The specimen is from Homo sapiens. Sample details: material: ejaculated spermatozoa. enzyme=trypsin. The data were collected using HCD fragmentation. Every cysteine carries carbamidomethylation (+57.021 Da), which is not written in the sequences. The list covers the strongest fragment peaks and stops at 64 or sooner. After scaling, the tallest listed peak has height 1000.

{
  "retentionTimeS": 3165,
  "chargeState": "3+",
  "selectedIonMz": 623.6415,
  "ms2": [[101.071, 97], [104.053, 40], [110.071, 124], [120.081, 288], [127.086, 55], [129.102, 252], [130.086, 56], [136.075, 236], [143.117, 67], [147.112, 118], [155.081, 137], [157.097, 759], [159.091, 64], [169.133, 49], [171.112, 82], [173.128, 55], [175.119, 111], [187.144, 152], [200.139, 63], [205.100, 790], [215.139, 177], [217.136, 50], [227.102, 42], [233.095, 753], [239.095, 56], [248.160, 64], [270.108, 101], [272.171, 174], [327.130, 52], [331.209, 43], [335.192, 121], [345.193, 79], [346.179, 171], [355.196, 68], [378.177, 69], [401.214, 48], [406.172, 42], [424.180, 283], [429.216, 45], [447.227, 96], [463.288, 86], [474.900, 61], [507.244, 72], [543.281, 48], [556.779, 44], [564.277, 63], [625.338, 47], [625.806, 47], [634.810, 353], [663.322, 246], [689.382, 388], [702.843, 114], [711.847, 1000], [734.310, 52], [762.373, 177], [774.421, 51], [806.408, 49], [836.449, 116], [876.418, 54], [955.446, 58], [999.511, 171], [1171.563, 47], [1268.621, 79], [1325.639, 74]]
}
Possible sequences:
1. TMLTPGPGDYFPEKSTK	secure
PTMs: none
Theoretical neutral mass: 1867.9026 Da
Precursor error: +0.0 ppm
Neutral mass: 1867.903 Da
Residues the ladder does not order: T1-M2, G8-D9, P12-E13
Peaks accounted for: 104.053 M immonium; 120.081 F immonium; 127.086 int(PG-CO); 129.102 y1-H2O; 130.086 y1-NH3; 136.075 Y immonium; 147.112 y1; 155.081 int(PG); 187.144 int(LT-CO); 205.100 a2; 215.139 int(LT); 227.102 int(PE); 233.095 b2; 248.160 y2; 270.108 int(PGD); 327.130 int(GPGD); 335.192 y3; 345.193 y6++; 346.179 b3; 355.196 int(PEK); 424.180 int(PGPGD); 429.216 b4-H2O; 447.227 b4; 463.288 y4; 543.281 int(PEKST); 625.806 y11-H2O++; 634.810 y11++; 663.322 y12++; 689.382 y6; 702.843 y13-H2O++; 711.847 y13++; 762.373 y14++; 836.449 y7; 999.511 y8; 1171.563 y10; 1268.621 y11; 1325.639 y12